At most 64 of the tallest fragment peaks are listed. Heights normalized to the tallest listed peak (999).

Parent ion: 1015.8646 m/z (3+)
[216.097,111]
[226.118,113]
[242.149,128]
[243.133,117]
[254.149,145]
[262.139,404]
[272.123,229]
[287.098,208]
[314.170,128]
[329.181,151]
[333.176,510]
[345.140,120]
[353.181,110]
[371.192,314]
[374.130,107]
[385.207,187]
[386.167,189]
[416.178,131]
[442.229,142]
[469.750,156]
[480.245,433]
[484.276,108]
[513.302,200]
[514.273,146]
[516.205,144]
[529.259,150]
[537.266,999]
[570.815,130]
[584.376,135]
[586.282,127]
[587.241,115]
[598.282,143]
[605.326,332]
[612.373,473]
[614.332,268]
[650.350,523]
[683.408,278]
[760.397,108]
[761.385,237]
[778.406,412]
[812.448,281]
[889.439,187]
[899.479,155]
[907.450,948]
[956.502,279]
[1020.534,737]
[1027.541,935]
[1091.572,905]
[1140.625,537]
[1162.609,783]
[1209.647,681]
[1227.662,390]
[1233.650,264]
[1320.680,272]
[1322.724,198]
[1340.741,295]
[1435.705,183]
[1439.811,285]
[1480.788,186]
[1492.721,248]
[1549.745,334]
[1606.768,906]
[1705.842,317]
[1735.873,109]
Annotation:
mz,ion
216.097,int. SGA
242.149,int. QL
243.133,int. IE
262.139,y2
272.123,int. AEA
287.098,int. GGGD
314.170,int. IAE
329.181,int. SGAI
333.176,y3
345.140,int. AESG
353.181,int. IEQ-H2O
371.192,int. IEQ
385.207,int. IAEA
442.229,int. AIEQ
469.750,b10-H2O²⁺
480.245,y4
484.276,int. IEQL
513.302,b5
514.273,b11²⁺
537.266,y5
570.815,b12²⁺
584.376,a6
605.326,b13-H2O²⁺
612.373,b6
614.332,b13²⁺
650.350,y6
683.408,b7
760.397,y7-H2O
761.385,y7-NH3
778.406,y7
812.448,b8
889.439,y8-H2O
899.479,b9
907.450,y8
956.502,b10
1020.534,y9
1027.541,b11
1091.572,y10
1140.625,b12
1162.609,y11
1209.647,b13-H2O
1227.662,b13
1233.650,y12
1320.680,y13
1322.724,b14-H2O
1340.741,b14
1435.705,y14
1439.811,b15
1492.721,y15
1549.745,y16
1606.768,y17
1705.842,y18
Assignment: KIAEAVAESGAISIVGGGDSAAAIEQLGFADK (prob. 99%)
Modifications: none
Formula: C132H217N35O47
Theoretical neutral mass: 3044.5666 Da
Cleavages seen: 26 of 31
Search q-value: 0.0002
Species: Thermoclostridium stercorarium

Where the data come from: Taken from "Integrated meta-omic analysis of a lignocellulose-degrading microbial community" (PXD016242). Experimental condition: organism: SEM1b microbial consortium (Ruminiclostridium thermocellum, Coprothermobacter proteolyticus, Methanothermobacter thermautotrophicus and others); material: cells from culture; medium: spruce cellulose medium; time: 18 h. Digestion: trypsin. Instrument: Q Exactive (fragmentation by HCD).